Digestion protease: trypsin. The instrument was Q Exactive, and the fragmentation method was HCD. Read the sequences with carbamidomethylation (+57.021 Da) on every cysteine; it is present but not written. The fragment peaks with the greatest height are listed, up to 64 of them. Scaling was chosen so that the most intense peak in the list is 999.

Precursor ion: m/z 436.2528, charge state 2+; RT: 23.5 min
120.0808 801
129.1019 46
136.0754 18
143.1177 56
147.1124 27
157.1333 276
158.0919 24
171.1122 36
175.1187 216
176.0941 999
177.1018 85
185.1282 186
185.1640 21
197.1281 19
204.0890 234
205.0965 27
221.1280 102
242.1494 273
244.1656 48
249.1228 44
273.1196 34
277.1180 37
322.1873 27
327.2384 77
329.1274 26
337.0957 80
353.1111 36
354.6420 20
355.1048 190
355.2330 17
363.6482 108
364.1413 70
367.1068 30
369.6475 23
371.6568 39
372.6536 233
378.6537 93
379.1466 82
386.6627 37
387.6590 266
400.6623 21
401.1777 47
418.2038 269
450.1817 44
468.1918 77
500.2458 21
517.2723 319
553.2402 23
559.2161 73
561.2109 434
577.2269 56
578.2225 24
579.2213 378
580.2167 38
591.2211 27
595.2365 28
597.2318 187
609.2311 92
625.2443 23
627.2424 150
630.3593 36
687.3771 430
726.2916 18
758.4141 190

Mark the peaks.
{"y1": 175.1187, "y4": 418.2038, "y5": 517.2723, "y6": 630.3593, "y7": 687.3771, "y8": 758.4141, "b2": 185.1282, "b3": 242.1494, "b4": 355.2330, "y1-NH3": 158.0919, "y2-NH3": 273.1196, "y4-NH3": 401.1777, "y5-NH3": 500.2458, "a2": 157.1333, "a4": 327.2384}

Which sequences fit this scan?
LAGLVGADR
Estimated confidence: high